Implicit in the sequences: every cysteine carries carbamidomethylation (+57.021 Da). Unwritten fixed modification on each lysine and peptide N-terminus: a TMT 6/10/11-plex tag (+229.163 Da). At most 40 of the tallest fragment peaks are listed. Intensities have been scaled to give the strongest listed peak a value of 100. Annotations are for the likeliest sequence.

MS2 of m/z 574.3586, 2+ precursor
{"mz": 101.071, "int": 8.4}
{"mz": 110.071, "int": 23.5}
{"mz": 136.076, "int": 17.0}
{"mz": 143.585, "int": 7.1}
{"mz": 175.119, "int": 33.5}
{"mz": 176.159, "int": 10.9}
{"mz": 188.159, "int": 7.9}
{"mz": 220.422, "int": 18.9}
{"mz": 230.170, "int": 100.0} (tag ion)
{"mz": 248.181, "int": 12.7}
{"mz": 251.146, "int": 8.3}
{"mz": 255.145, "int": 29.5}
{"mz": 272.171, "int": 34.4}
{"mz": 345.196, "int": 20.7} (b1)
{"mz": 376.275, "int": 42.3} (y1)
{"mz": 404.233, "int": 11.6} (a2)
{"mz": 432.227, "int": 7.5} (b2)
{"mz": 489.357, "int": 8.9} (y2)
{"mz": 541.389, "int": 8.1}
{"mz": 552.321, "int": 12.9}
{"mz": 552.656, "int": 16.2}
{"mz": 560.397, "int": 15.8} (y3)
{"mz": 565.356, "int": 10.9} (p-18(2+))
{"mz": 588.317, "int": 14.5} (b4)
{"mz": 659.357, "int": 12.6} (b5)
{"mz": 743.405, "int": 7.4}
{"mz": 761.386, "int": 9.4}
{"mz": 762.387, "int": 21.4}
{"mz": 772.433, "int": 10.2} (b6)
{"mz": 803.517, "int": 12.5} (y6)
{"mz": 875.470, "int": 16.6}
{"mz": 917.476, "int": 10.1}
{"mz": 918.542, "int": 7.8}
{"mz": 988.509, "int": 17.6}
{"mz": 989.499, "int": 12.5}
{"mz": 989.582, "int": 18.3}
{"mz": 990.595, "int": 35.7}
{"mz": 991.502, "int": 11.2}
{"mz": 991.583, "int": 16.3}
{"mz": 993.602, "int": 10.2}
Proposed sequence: DSGVALK [99%]
Modified residues: only the fixed ones
Bonds covered: 5 of 6
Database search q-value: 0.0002
From protein: Glycerol kinase (glpK, A0A6P1ZDV8)
Precursor neutral mass: 1146.703 Da
Order not fixed by the main ion series: G3-V4

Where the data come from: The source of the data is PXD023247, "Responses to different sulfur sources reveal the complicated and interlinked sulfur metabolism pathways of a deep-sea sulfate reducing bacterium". Sample origin: Oceanidesulfovibrio marinus. Sample details: run type: fraction series; strain: CS1; material: cells. Cleavage enzyme: trypsin. Recorded with HCD fragmentation (instrument: Q Exactive Plus).